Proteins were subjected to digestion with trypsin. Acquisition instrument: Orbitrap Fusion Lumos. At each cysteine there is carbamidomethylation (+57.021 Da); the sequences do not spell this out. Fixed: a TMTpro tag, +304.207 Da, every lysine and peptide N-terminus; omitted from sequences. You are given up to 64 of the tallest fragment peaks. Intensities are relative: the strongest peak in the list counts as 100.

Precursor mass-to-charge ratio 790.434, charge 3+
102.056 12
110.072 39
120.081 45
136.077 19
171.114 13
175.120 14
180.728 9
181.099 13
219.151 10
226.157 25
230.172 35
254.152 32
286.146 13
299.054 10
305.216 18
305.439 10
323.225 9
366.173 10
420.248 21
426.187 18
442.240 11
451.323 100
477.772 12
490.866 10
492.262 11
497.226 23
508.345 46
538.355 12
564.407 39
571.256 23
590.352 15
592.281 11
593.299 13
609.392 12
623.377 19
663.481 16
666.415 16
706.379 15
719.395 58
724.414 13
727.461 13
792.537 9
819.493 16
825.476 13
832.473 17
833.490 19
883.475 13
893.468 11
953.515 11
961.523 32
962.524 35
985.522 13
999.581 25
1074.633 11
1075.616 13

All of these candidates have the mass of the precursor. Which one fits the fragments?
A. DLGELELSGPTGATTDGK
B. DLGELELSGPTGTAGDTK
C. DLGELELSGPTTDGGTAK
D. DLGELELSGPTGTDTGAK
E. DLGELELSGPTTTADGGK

The peptide is DLGELELSGPTGATTDGK (A).

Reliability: 0.99
What each peak is: 451.323 y1 | 719.395 b4 | 508.345 y2 | 962.524 b6+i | 961.523 b6 | 420.248 b1 | 623.377 y3 | 305.216 whole tag | 832.473 b5 | 590.352 b3 | 825.476 y5 | 724.414 y4 | 102.056 immonium E | 953.515 y7